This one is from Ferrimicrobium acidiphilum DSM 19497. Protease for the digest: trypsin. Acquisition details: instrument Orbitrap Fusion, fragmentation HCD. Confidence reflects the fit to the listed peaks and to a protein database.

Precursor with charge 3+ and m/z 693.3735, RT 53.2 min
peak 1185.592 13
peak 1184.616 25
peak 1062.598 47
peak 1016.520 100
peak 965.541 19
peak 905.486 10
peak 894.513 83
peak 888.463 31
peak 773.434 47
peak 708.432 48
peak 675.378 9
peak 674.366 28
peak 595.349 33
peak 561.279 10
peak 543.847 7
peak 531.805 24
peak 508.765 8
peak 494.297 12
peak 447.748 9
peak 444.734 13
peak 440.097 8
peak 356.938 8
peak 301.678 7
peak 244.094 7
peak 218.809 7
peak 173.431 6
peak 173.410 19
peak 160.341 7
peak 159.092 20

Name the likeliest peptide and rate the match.
(pyro)-QALQHLVDQPAWITSFLK
Posterior probability: 99%

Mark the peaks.
159.092 → immonium W
244.094 → int DQ
444.734 → b8^2+
494.297 → y4
508.765 → b9^2+
531.805 → y9^2+
561.279 → b5
595.349 → y5
674.366 → b6
708.432 → y6
773.434 → b7
888.463 → b8
894.513 → y7
965.541 → y8
1016.520 → b9
1062.598 → y9
1184.616 → b11

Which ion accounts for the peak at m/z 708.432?
m/z 708.432: y6, the last 6 residues (ITSFLK), charge 1+.

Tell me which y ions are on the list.
y4, y5, y6, y7, y8 and y9.

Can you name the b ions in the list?
b5, b6, b7, b8, b9 and b11.

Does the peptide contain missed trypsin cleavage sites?
The peptide contains none.